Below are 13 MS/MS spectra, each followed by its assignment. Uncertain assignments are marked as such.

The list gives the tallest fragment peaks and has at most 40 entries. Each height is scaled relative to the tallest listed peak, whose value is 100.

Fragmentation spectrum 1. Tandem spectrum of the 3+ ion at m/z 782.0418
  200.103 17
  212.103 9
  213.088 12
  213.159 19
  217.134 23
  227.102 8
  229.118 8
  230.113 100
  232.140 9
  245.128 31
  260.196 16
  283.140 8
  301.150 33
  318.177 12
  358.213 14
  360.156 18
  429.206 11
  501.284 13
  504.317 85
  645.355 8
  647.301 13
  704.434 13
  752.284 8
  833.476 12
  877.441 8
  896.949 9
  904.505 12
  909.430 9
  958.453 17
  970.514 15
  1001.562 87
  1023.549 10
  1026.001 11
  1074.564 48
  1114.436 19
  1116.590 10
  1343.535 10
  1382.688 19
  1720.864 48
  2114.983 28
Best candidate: TQAQVDAM(ox)TPFDPAESLPFIK and a sodium ion in place of a proton (+21.982 Da), position not fixed by the fragments
Probability correct: 85%
Other contenders: something unlisted (15%)
Observed mass: 2343.104 Da
Annotation: y2 260.196, y4 504.317, y6 704.434, y7 833.476, y8 904.505, y9 1001.562, y9 2+ 501.284, y10 1116.590, y17 2+ 958.453, y19 2114.983, b2 230.113, b3 301.150, b4 429.206, b12 1343.535, b2-H2O 212.103, b2-NH3 213.088, b3-H2O 283.140, int(QA) 200.103, int(PF-CO) 217.134, int(PF) 245.128, int(LPF) 358.213, int(PFD) 360.156

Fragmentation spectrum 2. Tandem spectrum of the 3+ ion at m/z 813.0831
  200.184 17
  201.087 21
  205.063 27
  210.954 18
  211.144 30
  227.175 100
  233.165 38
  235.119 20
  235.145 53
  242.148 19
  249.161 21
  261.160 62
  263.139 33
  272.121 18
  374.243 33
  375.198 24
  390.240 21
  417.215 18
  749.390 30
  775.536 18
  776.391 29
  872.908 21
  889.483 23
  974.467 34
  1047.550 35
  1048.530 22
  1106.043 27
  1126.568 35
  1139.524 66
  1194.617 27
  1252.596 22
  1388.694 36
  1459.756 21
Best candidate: IIYVTDSGQAGHFAQVFQVAER as its M+1 isotope
Probability correct: 90%
Other contenders: n/a
Bonds covered: 9 of 21 | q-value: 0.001 | Observed mass: 2436.227 Da (M+1 peak)
Annotation: y3 375.198, y6 749.390, y9 1047.550, y10 1194.617, y12 1388.694, y13 1459.756, y18 2+ 974.467, b2 227.175, b3 390.240, b10 1048.530

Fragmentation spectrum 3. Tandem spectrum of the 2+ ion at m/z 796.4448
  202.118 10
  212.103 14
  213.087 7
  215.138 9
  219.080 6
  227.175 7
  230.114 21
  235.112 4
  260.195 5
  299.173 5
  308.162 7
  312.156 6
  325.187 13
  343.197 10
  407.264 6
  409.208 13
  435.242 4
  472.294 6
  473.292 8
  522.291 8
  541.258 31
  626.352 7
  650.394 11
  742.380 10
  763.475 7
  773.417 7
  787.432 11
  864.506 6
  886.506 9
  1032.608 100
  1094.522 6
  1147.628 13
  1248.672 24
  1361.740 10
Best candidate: QTLTDPATIKDFLK as its M+1 isotope
Probability correct: 99%
Other contenders: n/a
Bonds covered: 10 of 13 | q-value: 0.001 | Observed mass: 1590.875 Da (M+1 peak)
Annotation: y2 260.195, y3 407.264, y4 522.291, y5 650.394, y6 763.475, y7 864.506, y9 1032.608, y10 1147.628, y11 1248.672, y12 1361.740, b2 230.114, b3 343.197, b2-H2O 212.103, b2-NH3 213.087, b3-H2O 325.187, b5-H2O 541.258, a2 202.118, parent-NH3 2+ 787.432, int(TL) 215.138, int(PATIKD) 626.352

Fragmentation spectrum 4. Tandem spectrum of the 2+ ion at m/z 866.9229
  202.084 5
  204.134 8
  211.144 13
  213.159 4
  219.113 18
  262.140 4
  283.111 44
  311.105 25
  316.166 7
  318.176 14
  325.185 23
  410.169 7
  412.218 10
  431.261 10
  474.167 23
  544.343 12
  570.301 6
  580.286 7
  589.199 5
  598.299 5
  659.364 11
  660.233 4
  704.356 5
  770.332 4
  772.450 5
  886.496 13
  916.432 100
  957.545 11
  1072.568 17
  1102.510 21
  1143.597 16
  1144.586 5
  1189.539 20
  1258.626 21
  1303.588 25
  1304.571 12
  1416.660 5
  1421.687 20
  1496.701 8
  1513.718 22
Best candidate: FAPINSWPDNTNLDK as its M+1 isotope
Probability correct: 99%
Other contenders: n/a
Bonds covered: 8 of 14 | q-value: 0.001 | Observed mass: 1731.831 Da (M+1 peak)
Annotation: y2 262.140, y6 704.356, y8 916.432, y9 1102.510, y10 1189.539, y11 1303.588, y12 1416.660, y13 1513.718, b2 219.113, b3 316.166, y13-NH3 1496.701, int(PIN) 325.185, int(PINS) 412.218, int(PINSW) 598.299

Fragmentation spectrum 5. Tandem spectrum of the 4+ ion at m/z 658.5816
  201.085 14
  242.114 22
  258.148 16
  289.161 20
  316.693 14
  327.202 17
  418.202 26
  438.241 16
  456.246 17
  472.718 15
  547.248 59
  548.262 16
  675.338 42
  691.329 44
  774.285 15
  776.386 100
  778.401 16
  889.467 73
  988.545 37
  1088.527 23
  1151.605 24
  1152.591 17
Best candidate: PGSITPHTNFEAEVYVLTKEEGGR
Probability correct: 90%
Other contenders: n/a
Bonds covered: 11 of 23 | Observed mass: 2630.297 Da
Annotation: y3 289.161, y4 418.202, y5 547.248, y6 675.338, y7 776.386, y8 889.467, y9 988.545, y10 1151.605, y19 2+ 1088.527, b3 242.114, b5 456.246, b13 2+ 691.329, b5-H2O 438.241, int(EA) 201.085

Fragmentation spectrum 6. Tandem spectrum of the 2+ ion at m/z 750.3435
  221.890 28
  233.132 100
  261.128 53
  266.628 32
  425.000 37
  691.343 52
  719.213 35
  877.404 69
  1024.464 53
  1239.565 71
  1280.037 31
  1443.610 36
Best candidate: M(ox)LSQFAN(deam)GTEAASR
Probability correct: 90%
Other contenders: n/a
Bonds covered: 4 of 13 | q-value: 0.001 | Observed mass: 1498.672 Da
Annotation: y7 691.343, y9 877.404, y10 1024.464, y12 1239.565, b2 261.128, a2 233.132

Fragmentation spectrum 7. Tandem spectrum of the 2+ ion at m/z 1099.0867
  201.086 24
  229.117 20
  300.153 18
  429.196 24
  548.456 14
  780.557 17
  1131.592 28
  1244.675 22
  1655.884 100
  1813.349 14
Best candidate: AEVEIPQSVLPDQVFEAVVK
Probability correct: 90%
Other contenders: n/a
Bonds covered: 6 of 19 | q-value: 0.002 | Observed mass: 2196.159 Da
Annotation: y10 1131.592, y11 1244.675, y15 1655.884, b2 201.086, b3 300.153, b4 429.196, int(EV) 229.117

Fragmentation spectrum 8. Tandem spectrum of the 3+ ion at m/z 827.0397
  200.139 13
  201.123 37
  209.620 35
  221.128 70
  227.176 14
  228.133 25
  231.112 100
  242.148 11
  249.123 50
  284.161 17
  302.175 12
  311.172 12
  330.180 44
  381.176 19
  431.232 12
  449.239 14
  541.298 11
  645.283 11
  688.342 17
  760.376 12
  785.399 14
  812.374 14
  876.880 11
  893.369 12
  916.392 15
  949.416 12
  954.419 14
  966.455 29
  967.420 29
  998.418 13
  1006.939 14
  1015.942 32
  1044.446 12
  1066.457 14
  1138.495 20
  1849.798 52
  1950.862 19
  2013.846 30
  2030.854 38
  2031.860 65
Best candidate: FTVTPPADVFIDGDQRLNTGDY, carrying a calcium ion in place of two protons (+37.947 Da) at an undetermined site
Probability correct: 40%
Other contenders: something unlisted (60%)
Observed mass: 2478.097 Da
Annotation: y8 966.455, y10 1138.495, y17 2+ 967.420, y18 2030.854, y18 2+ 1015.942, y19 2+ 1066.457, b2 249.123, b4 449.239, y8-NH3 949.416, y18-NH3 2013.846, y18-H2O 2+ 1006.939, b2-H2O 231.112, b3-H2O 330.180, b4-H2O 431.232, a2 221.128, int(LN-CO) 200.139, int(TV) 201.123, int(LN) 228.133, y18 iso1 2031.860

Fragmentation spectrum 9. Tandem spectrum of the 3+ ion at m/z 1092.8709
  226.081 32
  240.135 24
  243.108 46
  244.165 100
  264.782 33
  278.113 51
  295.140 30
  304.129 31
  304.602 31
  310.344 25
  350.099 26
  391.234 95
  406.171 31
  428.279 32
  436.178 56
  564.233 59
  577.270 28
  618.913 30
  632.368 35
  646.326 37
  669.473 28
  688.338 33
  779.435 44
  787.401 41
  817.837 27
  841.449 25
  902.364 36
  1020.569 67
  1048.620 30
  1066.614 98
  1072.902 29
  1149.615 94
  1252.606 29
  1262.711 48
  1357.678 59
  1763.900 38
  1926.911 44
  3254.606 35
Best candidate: ASYNQPLPDQHVYGSGNDALEIQFGAIFPK
Probability correct: 90%
Other contenders: n/a
Bonds covered: 11 of 29 | Observed mass: 3275.591 Da
Annotation: y2 244.165, y3 391.234, y6 632.368, y7 779.435, y9 1020.569, y10 1149.615, y11 1262.711, y17 1763.900, y18 1926.911, b4 436.178, b5 564.233, b3-H2O 304.129, int(NQ) 243.108, int(PDQHV) 577.270, int(PLPDQH) 688.338

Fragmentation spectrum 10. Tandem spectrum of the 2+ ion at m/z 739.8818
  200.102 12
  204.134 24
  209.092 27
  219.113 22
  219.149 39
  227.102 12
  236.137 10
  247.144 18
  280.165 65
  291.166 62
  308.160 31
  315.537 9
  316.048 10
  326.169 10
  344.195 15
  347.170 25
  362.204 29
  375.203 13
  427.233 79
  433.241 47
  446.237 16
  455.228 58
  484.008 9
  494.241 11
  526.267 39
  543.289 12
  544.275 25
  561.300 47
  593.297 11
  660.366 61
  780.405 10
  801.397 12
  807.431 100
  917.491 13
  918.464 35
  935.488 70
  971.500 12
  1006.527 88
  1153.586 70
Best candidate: EPVFAQFVQAASGK
Probability correct: 99%
Other contenders: n/a
Bonds covered: 11 of 13 | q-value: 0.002 | Observed mass: 1477.749 Da
Annotation: y2 204.134, y3 291.166, y4 362.204, y5 433.241, y6 561.300, y7 660.366, y8 807.431, y9 935.488, y10 1006.527, y11 1153.586, b2 227.102, b3 326.169, b5 544.275, b8 918.464, y4-H2O 344.195, y6-H2O 543.289, y9-H2O 917.491, b2-H2O 209.092, b3-H2O 308.160, b4-H2O 455.228, b5-H2O 526.267, b7-H2O 801.397, int(AQ) 200.102, int(FA) 219.113, int(VF-CO) 219.149, int(VF) 247.144, int(FAQ) 347.170, int(QFV) 375.203, int(VFAQ) 446.237, int(FAQF) 494.241

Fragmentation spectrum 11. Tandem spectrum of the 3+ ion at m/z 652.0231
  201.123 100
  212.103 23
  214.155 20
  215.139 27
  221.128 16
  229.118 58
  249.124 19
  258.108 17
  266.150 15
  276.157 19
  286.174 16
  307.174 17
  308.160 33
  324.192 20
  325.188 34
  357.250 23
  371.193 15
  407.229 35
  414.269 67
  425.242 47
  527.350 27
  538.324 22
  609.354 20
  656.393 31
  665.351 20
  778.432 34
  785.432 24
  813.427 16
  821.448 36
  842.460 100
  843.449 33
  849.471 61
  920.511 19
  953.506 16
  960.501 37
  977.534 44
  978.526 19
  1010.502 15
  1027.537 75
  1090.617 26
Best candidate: EVITLAADLGQGEELGPIK as its M+1 isotope
Probability correct: 99%
Other contenders: n/a
Bonds covered: 9 of 18 | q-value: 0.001 | Observed mass: 1953.047 Da (M+1 peak)
Annotation: y3 357.250, y4 414.269, y5 527.350, y6 656.393, y7 785.432, y8 842.460, y10 1027.537, b2 229.118, b8 813.427, y9-NH3 953.506, y10-NH3 1010.502, b3-H2O 324.192, b4-H2O 425.242, b5-H2O 538.324, b6-H2O 609.354, a2 201.123, int(IT) 215.139, int(AAD) 258.108, int(TLA) 286.174

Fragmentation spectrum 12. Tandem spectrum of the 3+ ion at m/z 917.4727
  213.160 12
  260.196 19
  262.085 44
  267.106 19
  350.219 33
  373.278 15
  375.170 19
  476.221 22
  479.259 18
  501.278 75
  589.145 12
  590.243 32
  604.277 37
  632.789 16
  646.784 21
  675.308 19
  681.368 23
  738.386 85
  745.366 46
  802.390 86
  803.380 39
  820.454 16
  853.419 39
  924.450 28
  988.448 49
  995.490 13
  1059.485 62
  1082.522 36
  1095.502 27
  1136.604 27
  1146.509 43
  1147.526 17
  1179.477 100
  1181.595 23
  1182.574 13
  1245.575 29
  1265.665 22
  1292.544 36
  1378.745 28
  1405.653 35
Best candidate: VLHETGGGSEQYIIETSKGDQFLLK as its M+1 isotope
Probability correct: 90%
Other contenders: n/a
Bonds covered: 9 of 24 | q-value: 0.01 | Observed mass: 2749.396 Da (M+1 peak)
Annotation: y2 260.196, y3 373.278, y7 820.454, y11 1265.665, y12 1378.745, b2 213.160, b3 350.219, b4 479.259, b11 1095.502, y12-NH3 2+ 681.368

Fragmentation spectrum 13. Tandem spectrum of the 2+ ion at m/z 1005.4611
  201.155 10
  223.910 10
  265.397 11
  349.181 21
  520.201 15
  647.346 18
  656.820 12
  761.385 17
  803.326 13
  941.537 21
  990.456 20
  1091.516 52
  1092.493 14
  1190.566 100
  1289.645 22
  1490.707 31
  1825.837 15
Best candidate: SPN(deam)GYSNVVTNDNGAGLSSR
Probability correct: 90%
Other contenders: n/a
Bonds covered: 9 of 19 | Observed mass: 2008.908 Da
Annotation: y3 349.181, y7 647.346, y8 761.385, y10 990.456, y11 1091.516, y12 1190.566, y13 1289.645, y15 1490.707, y18 1825.837, b5 520.201, b8-NH3 803.326

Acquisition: The study covers Synechococcus sp. and Picosynechococcus sp. PCC 7002. The protease used was trypsin. Acquisition instrument: Q Exactive HF-X. Peaks come from MaxQuant's processed lists, in which most multiply charged fragments are given as 1+.